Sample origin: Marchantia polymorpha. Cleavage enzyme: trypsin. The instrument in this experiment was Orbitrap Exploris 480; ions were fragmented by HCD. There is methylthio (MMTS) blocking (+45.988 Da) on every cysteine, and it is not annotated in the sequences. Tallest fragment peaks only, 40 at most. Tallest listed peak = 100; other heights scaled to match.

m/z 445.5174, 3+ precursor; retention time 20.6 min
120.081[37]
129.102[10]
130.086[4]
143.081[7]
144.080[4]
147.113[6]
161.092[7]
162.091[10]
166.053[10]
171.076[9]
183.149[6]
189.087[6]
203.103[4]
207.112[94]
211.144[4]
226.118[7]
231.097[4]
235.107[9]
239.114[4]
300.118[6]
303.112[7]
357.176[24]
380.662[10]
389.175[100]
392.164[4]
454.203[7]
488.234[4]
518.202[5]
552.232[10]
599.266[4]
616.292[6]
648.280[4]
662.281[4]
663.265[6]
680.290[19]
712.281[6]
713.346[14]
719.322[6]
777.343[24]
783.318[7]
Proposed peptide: SFSTEAGHSQHM[Oxidation] (98%)
Modified residues: oxidation on M12; Calculated monoisotopic mass: 1333.5357 Da; Intensity explained: 51%; Measured neutral mass: 1333.530 Da; Cleavage: one end was not made by the enzyme; Order taken from the database: S1-F2, S3-E5, S9-Q10
Peak annotations: 166.053 y1, 303.112 y2, 518.202 y4, 712.281 y6, 783.318 y7, 392.164 y7^2, 235.107 b2, 552.232 b5, 680.290 b7, 239.114 y2-64, 454.203 y4-64, 648.280 y6-64, 719.322 y7-64, 662.281 b7-18, 207.112 a2, 161.092 int ST-28, 171.076 int ST-18, 189.087 int ST, 203.103 int TE-28, 231.097 int TE, 120.081 immonium F